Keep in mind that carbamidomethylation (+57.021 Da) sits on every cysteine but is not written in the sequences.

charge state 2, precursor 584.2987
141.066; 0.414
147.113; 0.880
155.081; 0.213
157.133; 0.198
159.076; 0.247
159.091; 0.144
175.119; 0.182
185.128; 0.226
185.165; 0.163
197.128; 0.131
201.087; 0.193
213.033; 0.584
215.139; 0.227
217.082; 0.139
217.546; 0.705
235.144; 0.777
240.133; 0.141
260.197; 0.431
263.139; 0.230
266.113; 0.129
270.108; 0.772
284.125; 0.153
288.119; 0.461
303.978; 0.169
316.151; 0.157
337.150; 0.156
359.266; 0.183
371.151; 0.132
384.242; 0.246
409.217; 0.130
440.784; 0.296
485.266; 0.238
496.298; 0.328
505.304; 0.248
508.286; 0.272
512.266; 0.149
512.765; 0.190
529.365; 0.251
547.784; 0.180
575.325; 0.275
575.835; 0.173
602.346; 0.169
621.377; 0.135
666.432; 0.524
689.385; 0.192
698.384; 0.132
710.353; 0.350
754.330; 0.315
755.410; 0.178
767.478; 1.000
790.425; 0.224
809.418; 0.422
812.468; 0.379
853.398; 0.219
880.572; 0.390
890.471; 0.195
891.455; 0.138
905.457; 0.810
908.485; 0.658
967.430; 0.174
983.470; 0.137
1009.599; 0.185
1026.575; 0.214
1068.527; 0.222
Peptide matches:
1. VYDTSLENVK (prob. 0.99)
Modified residues: none; Molecular formula: C51H82N12O19; Calculated mass: 1166.5819 Da; Matched intensity: 19%; Bond coverage: 6 of 9; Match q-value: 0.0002; From protein: Dysferlin (DYSF, A6QQP7); Organism: Bos taurus; Observed mass: 1166.583 Da; Residues the ladder does not order: L6-V9
Marked peaks: y_1 147.113 | y_5 602.346 | y_6 689.385 | y_7 790.425 | y_8 905.457 | y_9 1068.527 | b_2 263.139 | a_2 235.144

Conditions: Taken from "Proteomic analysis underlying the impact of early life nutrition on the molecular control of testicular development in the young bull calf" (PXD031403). Sample source (organism): Bos taurus. Recorded for this sample: material: testes parenchyma. The peptides result from digestion with trypsin. The peptide ions were fragmented by HCD; the mass spectrometer was Q Exactive.